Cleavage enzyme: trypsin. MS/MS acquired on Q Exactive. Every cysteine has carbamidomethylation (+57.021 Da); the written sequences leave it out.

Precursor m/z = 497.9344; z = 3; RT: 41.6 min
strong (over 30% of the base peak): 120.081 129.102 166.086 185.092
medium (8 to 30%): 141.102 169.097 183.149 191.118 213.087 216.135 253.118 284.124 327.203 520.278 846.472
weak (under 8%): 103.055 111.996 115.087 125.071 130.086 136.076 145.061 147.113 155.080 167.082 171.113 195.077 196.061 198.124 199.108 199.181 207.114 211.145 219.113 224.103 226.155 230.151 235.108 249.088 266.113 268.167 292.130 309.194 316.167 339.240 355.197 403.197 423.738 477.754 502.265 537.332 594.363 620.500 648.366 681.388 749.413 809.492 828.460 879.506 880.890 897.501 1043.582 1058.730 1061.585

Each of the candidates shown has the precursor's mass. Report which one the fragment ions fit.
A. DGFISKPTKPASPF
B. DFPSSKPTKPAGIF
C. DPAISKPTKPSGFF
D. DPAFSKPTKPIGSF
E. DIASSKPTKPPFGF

Option D.

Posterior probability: 99%
Marked peaks: 166.086 y1, 253.118 y2, 520.278 y5, 648.366 y6, 749.413 y7, 846.472 y8, 423.738 y8++, 213.087 b2, 284.124 b3, 235.108 y2-H2O, 292.130 y3-H2O, 502.265 y5-H2O, 828.460 y8-H2O, 1043.582 y10-H2O, 195.077 b2-H2O, 266.113 b3-H2O, 477.754 b9-H2O++, 185.092 a2, 141.102 PA-CO internal, 145.061 GS internal, 169.097 PA internal, 171.113 IG internal, 183.149 PI-CO internal, 191.118 AF-CO internal, 198.124 SK-H2O internal, 199.108 PT internal, 211.145 PI internal, 216.135 SK internal, 219.113 AF internal, 226.155 KP internal, 230.151 TK internal, 268.167 PIG internal, 309.194 KPT-H2O internal, 316.167 PAF internal, 327.203 KPT internal, 339.240 KPI internal, 355.197 PIGS internal, 403.197 PAFS internal, 594.363 PTKPIG internal, 120.081 imm F